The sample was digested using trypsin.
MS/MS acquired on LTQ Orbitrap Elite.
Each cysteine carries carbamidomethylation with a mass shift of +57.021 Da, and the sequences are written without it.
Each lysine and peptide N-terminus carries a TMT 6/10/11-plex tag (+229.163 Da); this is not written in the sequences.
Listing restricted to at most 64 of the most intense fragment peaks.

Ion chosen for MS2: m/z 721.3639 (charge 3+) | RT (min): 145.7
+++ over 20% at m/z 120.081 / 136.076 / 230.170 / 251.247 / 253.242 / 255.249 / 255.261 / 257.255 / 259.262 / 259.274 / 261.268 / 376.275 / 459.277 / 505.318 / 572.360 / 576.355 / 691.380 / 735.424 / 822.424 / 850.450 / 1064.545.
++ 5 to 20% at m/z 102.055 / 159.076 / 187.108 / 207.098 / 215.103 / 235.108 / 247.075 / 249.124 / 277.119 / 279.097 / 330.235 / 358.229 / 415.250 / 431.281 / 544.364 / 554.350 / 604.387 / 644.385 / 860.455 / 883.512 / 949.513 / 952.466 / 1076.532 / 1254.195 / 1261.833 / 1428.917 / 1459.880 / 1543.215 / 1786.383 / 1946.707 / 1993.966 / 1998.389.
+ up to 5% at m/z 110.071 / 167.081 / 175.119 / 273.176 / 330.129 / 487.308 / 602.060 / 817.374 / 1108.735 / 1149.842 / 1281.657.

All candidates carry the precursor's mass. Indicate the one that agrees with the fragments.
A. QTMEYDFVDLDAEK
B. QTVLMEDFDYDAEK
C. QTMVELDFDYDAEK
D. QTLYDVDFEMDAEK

Option D, QTLYDVDFEMDAEK.

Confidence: confident
Peak labels: {"376.275": "y1", "505.318": "y2", "576.355": "y3", "691.380": "y4", "822.424": "y5", "358.229": "b1", "459.277": "b2", "572.360": "b3", "735.424": "b4", "850.450": "b5", "949.513": "b6", "1064.545": "b7", "487.308": "y2-H2O", "554.350": "b3-H2O", "330.235": "a1", "431.281": "a2", "544.364": "a3", "187.108": "internal DV-CO", "215.103": "internal DV", "247.075": "internal MD", "249.124": "internal FE-CO", "277.119": "internal FE", "279.097": "internal YD", "330.129": "internal DVD", "102.055": "immonium E", "120.081": "immonium F", "136.076": "immonium Y", "230.170": "cleaved tag"}